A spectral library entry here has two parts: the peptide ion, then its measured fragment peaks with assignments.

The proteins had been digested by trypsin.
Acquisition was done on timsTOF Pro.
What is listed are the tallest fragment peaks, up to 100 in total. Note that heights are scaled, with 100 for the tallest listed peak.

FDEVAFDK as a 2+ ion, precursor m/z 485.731
202.130 2
208.124 3
217.099 7
221.849 2
229.121 4 int EV
235.113 6
239.120 2
243.100 2
244.132 3 y2-H2O
245.062 3
245.077 14 int DE
251.612 2
259.104 3
262.142 26 y2
262.151 9
263.106 18 b2
264.142 5
277.123 2
283.149 5
284.096 2
285.131 2
288.120 2
290.162 3 y5 2+
300.158 6 int EVA
309.120 2
314.561 2
316.151 3
319.107 2
320.184 2
326.210 3
329.117 2
334.141 10 int AFD
344.136 11
344.145 24 int DEV
344.339 2
346.151 2
347.130 2
364.150 4 a3
367.198 3
373.189 2
374.134 3 b3-H2O
391.199 6 y3-H2O
392.146 10 b3
395.206 3
395.234 2
396.163 4
397.173 7
397.274 3
407.182 2
409.210 54 y3
415.183 23 int DEVA
418.170 2
419.230 7
427.197 3
433.195 2
433.214 5 int VAFD
435.191 3
440.187 2
445.209 8
446.191 5
447.696 2
458.187 2
463.224 4 y4-NH3
480.225 6
480.246 67 y4
481.218 3
487.602 3
491.217 2 b4
512.287 2
545.305 2
557.305 2
561.303 2 y5-H2O
562.254 8 b5
579.287 3
579.313 39 y5
602.352 2
603.336 3
614.354 2
628.388 2
631.299 2
644.373 2
670.359 7
690.231 2
690.349 9 y6-H2O
708.331 2
708.358 74 y6
709.325 5 b6
710.348 4
730.436 4
743.362 3
757.456 6
760.370 5
776.379 2
800.462 16
805.374 7 y7-H2O
823.353 8
823.385 100 y7
823.422 4
833.371 2
905.345 4
Confidence: 99%

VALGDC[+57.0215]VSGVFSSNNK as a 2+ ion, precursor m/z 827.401
261.156 1 y2
286.142 1 int LGD
359.162 1
410.244 1
438.233 2 b5-H2O
444.223 1 y4-H2O
446.172 2 int LGDC[+57.0215]
456.248 4 b5
462.232 5 y4
507.254 1
517.246 2
525.271 2
531.233 2
531.245 2
545.239 3
549.263 11 y5
558.197 2
576.206 1
588.286 2 a6
602.258 3
610.402 1
616.273 7 b6
624.337 2
679.311 3 y6-NH3
686.307 4
687.350 3 a7
696.334 15 y6
715.346 8 b7
742.349 24 y14 2+
747.324 1
772.890 1
788.366 4
795.398 2 y7
802.375 4 b8
809.896 2
818.389 5 parent-H2O 2+
841.387 1 b9-H2O
852.425 16 y8
859.398 3 b9
922.432 1 y9-NH3
930.480 1 a10
939.455 19 y9
958.468 5 b10
961.481 1
1038.536 5
1105.552 2
1198.558 3 y11
1314.592 2
1370.606 10 y13
1465.661 3
1483.690 36 y14
1553.732 6
1635.772 9
1653.798 100 parent
Confidence: 99%